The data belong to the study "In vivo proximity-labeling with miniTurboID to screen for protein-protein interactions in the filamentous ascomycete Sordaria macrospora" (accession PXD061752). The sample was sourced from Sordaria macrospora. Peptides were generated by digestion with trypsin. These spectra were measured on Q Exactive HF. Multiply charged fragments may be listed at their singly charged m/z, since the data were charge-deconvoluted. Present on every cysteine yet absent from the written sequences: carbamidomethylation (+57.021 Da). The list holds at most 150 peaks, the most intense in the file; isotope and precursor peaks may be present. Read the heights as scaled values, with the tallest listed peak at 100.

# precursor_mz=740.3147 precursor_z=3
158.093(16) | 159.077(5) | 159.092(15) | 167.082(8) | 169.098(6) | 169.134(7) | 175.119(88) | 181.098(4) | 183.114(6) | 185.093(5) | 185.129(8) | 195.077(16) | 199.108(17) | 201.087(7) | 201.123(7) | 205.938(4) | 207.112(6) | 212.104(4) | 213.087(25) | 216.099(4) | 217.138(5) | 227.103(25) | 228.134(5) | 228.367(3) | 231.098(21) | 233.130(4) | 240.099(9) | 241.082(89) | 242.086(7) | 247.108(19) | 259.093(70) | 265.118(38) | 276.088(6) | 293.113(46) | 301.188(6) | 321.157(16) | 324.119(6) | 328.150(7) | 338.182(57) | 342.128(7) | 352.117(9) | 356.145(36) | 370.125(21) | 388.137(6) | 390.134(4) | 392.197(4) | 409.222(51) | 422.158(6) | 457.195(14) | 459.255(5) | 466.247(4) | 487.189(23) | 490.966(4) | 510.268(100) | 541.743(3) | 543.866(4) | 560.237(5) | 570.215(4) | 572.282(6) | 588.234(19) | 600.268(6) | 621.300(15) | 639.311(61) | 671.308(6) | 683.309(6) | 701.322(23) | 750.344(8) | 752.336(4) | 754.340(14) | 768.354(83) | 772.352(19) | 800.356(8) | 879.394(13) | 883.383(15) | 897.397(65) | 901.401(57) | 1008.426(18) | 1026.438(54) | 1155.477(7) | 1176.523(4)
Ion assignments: 158.093 y1-NH3, 175.119 y1, 181.098 b2-H2O, 185.129 LA internal, 199.108 b2, 201.087 AE internal, 213.087 ET-H2O internal, 227.103 PE internal, 231.098 ET internal, 241.082 EE-H2O internal, 242.086 EE-H2O internal isotope, 259.093 EE internal, 265.118 EY-CO internal, 293.113 EY internal, 321.157 y2-NH3, 328.150 b3, 338.182 y2, 356.145 PEE internal, 370.125 EEE-H2O internal, 388.137 EEE internal, 390.134 EEM internal, 392.197 y3-NH3, 409.222 y3, 422.158 EYE internal, 457.195 b4, 487.189 PEEM internal, 510.268 y4, 560.237 a5, 588.234 b5, 600.268 PEEML internal, 621.300 y5-H2O, 639.311 y5, 671.308 PEEMLA internal, 683.309 b6-H2O, 701.322 b6, 750.344 y6-H2O, 754.340 b7-H2O, 768.354 y6, 772.352 b7, 879.394 y7-H2O, 883.383 b8-H2O, 897.397 y7, 901.401 b8, 1008.426 y8-H2O, 1026.438 y8, 1155.477 y9
ID: TPEEMLAEYEEEEETAYR, probability 0.99
Mods: none | Chemical formula: C94H139N21O39S | Backbone bonds with an ion: 16 of 17 | From protein: Reverse transcriptase domain-containing protein (SMACR_06591, A0A8S8ZYK5) | Precursor neutral mass: 2217.922 Da | Residues the ladder does not order: T1-P2